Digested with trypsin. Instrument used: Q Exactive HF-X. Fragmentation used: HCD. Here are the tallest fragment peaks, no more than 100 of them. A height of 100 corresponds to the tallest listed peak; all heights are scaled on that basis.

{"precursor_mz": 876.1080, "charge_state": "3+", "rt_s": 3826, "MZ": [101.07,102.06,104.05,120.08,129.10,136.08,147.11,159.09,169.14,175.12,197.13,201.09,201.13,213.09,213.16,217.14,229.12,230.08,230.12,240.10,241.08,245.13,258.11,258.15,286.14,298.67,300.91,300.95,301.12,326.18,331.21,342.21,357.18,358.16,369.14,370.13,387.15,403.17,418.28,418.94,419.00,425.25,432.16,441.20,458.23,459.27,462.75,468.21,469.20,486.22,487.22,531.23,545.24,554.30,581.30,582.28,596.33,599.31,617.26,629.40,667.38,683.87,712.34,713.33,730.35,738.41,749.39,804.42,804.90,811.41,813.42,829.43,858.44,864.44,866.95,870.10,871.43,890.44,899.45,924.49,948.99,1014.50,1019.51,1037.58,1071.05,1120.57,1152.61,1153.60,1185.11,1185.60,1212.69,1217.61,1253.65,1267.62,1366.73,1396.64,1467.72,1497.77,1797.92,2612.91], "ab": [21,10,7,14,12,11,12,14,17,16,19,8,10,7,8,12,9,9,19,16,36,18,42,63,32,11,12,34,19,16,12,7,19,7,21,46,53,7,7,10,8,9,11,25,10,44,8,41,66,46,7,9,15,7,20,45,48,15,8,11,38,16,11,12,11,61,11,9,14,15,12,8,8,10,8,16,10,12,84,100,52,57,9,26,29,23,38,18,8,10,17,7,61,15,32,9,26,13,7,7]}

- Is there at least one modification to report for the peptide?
  No modification to report.

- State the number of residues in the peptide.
  Residue count: 24.

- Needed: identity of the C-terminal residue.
  Residue: arginine (R).

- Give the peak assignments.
  y1 +R 175.12; y3 +GV 331.21; y5 +GA 459.27; y6 +H 596.33; y6 2+ 298.67; y7 +A 667.38; y8 +A 738.41; y9 +W 924.49; y9 2+ 462.75; y10 +I 1037.58; y11 +D 1152.61; y12 +T 1253.65; y13 +L 1366.73; y13 2+ 683.87; y14 +M 1497.77; y14 2+ 749.39; y15 2+ +Q 813.42; y17 +GD 1797.92; y17 2+ 899.45; y18 2+ +V 948.99; y19 2+ +M 1014.50; y20 2+ +I 1071.05; y21 2+ +V 1120.57; y22 2+ +E 1185.11; b2 +QE 258.11; b3 +E 387.15; b4 +V 486.22; b5 +I 599.31; b6 +M 730.35; b7 +V 829.43; y15-H2O 2+ 804.42; y15-NH3 2+ 804.90; y17-H2O 2+ 890.44; b2-H2O 240.10; b2-NH3 241.08; b3-H2O 369.14; b3-NH3 370.13; b4-H2O 468.21; b4-NH3 469.20; b5-H2O 581.30; b5-NH3 582.28; b6-H2O 712.34; b6-NH3 713.33; b7-H2O 811.41; b23-H2O 2+ 1217.61; a1 101.07; a2 230.12; a4 458.23; p-H2O 3+ 870.10; EV-CO internal 201.13; VI internal 213.16; IM-CO internal 217.14; EV internal 229.12; IM internal 245.13; GDQ internal 301.12; EVI internal 342.21; EEV internal 358.16; MVGD internal 403.17; GDQM internal 432.16; immonium E 102.06; immonium M 104.05; immonium W 159.09

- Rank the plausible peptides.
  QEEVIMVGDQMLTDIWAAHGAGVR [99%]

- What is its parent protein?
  YqeG family HAD IIIA-type phosphatase (KII88_01690, A0AB35FXB5, Leuconostoc gelidum), residues 110 to 133; it is shared, with other genes numbering 1.

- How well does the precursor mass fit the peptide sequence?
  The deviation from the calculated m/z of 876.0966 is +13.0 ppm.